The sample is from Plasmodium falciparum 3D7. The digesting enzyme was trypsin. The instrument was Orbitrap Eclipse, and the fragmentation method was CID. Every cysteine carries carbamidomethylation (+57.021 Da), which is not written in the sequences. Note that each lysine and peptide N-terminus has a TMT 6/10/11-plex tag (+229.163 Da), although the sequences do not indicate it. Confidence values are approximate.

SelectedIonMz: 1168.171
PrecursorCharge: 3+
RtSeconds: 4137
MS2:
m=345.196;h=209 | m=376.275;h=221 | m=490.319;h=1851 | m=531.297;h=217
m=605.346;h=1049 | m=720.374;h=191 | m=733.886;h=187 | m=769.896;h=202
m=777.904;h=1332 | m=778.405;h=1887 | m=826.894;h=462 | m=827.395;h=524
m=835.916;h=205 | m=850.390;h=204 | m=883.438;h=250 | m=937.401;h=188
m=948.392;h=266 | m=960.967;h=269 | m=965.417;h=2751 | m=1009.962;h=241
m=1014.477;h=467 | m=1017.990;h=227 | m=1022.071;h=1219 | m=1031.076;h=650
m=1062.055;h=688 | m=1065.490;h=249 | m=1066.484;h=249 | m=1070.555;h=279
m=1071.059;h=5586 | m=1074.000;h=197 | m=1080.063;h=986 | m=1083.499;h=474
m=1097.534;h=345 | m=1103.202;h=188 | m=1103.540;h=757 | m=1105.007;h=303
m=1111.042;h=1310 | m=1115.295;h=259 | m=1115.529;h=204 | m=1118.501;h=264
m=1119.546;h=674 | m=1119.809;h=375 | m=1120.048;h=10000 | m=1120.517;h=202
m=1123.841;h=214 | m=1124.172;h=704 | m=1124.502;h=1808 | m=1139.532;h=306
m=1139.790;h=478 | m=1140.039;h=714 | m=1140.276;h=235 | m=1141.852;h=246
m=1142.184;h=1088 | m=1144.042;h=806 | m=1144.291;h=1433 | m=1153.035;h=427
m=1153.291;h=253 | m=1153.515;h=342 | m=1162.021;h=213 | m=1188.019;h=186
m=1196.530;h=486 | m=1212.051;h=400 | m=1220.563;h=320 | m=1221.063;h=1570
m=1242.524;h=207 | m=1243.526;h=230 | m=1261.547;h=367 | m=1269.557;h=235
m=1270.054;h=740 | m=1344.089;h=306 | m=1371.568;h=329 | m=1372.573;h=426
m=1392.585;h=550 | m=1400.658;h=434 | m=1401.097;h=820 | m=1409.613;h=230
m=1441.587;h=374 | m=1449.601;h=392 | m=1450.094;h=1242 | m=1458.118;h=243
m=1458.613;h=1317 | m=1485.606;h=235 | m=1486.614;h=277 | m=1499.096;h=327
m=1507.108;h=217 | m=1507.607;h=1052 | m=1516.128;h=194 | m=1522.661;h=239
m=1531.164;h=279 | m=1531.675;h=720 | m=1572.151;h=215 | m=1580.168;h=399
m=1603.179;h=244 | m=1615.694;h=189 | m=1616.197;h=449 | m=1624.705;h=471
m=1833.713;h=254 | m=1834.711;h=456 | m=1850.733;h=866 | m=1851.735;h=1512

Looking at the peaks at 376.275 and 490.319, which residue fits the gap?
gap=114.044; residue=asparagine (N); residue mass=114.043

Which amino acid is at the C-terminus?
Lysine (K).

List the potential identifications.
DNNNYDYNENSYDKNS(ph)MYDDNK
Conf.: confident
Next best: -

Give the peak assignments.
345.196 is b1, 376.275 is y1, 490.319 is y2, 605.346 is y3, 720.374 is y4, 777.904 is y9-H3PO4^2, 778.405 is y9-H3PO4^2 isotope, 826.894 is y9^2, 827.395 is y9^2 isotope, 850.390 is b5, 883.438 is y5, 948.392 is b6-NH3, 965.417 is b6, 1014.477 is y6, 1066.484 is y13^2, 1083.499 is y7-H3PO4, 1188.019 is y15^2, 1220.563 is y16-H3PO4^2, 1242.524 is b8, 1243.526 is b8 isotope, 1261.547 is b17-H3PO4^2, 1269.557 is y16^2, 1371.568 is b9, 1372.573 is b9 isotope, 1458.118 is b20-H3PO4^2, 1485.606 is b10, 1486.614 is b10 isotope, 1507.108 is b20^2, 1833.713 is b13-NH3, 1834.711 is b13-NH3 isotope, 1850.733 is b13, 1851.735 is b13 isotope

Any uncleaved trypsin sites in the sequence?
Yes, 1; the enzyme did not cut after K14.